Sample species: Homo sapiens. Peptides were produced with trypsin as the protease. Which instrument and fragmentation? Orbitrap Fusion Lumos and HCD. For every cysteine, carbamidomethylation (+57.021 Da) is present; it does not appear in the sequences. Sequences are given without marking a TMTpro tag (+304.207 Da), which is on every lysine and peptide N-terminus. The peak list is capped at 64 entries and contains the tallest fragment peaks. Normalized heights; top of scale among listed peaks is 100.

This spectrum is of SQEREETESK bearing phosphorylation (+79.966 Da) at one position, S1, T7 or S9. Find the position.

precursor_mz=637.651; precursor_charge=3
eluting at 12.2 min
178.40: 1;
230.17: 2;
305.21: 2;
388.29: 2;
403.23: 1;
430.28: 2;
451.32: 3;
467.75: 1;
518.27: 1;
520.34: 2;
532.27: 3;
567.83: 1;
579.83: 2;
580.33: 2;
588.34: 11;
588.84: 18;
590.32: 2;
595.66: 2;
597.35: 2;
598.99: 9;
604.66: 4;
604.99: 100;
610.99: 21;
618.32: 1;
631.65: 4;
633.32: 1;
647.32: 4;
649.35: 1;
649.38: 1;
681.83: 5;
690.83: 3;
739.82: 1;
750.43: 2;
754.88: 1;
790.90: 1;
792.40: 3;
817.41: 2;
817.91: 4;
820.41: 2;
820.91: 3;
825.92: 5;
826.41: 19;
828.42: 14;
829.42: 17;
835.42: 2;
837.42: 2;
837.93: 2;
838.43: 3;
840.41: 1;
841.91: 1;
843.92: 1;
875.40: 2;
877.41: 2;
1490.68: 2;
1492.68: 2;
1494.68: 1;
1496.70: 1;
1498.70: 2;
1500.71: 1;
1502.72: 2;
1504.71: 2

The residue carrying it is S9: SQEREETES[+79.9663]K. A modification at S9 accounts for y2 at 618.32 and b8²⁺ at 647.32, whereas one at T7 does not. Judged by b6²⁺ at 532.27, b8²⁺ at 647.32 and b3 at 649.35, the fit is to S9 and not to S1.

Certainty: 99%
Assignments: cleaved tag at 305.21; b4²⁺ at 403.23; y1 at 451.32; b5²⁺ at 467.75; y2-H3PO4 at 520.34; b6²⁺ at 532.27; precursor-H3PO4³⁺ at 604.99; y2 at 618.32; precursor-H2O³⁺ at 631.65; b8²⁺ at 647.32; b3 at 649.35; y3-H3PO4 at 649.38; b9-H3PO4²⁺ at 681.83; y4-H3PO4 at 750.43